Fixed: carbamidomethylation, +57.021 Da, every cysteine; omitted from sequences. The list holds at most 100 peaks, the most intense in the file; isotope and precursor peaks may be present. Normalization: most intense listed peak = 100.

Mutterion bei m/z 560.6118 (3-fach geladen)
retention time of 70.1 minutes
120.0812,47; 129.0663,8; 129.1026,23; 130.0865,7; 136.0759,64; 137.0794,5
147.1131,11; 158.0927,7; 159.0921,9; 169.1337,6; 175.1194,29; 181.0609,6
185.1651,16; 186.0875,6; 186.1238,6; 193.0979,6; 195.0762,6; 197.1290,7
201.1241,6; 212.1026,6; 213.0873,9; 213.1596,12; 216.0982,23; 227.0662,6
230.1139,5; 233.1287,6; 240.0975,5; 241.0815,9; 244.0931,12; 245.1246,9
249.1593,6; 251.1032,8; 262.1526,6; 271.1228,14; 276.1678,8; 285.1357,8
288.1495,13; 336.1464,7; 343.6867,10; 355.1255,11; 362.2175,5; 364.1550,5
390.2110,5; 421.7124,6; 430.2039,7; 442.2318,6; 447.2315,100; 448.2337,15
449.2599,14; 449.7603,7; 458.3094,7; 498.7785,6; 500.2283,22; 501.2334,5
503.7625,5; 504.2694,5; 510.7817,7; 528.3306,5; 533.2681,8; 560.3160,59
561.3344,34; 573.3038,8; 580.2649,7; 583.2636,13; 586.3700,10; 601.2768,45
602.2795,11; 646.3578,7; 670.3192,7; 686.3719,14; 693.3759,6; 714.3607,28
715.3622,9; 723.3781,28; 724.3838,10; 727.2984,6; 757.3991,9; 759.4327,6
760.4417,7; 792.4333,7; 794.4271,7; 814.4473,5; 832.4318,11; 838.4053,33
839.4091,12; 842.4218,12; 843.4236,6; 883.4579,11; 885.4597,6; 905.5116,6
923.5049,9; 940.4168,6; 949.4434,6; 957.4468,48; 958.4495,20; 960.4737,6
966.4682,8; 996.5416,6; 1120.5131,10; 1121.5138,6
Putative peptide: MRPDTLQDYIGQSR (confidence 0.99)
PTMs: none | Molecular formula: C70H114N22O24S | Monoisotopic mass: 1678.8097 Da | Share of listed intensity explained: 52% | Backbone bonds with an ion: 11 of 13 | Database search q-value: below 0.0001 | Protein: ATPase WRNIP1 (Wrnip1, Q91XU0)
Labelled peaks:
imm Y: 136.08
imm Y M+1: 137.08
y1-17: 158.09
y1: 175.12
internal GQ: 186.09
internal PD: 213.09
internal QS: 216.10
internal QD: 244.09
y2-17: 245.12
y2: 262.15
b2-17: 271.12
b2: 288.15
y3: 390.21
b7^2+: 421.71
y4-17: 430.20
y4: 447.23
y4 M+1: 448.23
b4: 500.23
b4 M+1: 501.23
b5-18: 583.26
b5: 601.28
b5 M+1: 602.28
b6: 714.36
b6 M+1: 715.36
y6: 723.38
y6 M+1: 724.38
y7: 838.41
y7 M+1: 839.41
b7: 842.42
b7 M+1: 843.42
b8-17: 940.42
y8-17: 949.44
b8: 957.45
b8 M+1: 958.45
y8: 966.47
b9: 1120.51
b9 M+1: 1121.51

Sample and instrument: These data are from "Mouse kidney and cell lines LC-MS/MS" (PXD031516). Biological source: Mus musculus. The protein sample was treated with trypsin for digestion. Ion dissociation was performed by HCD.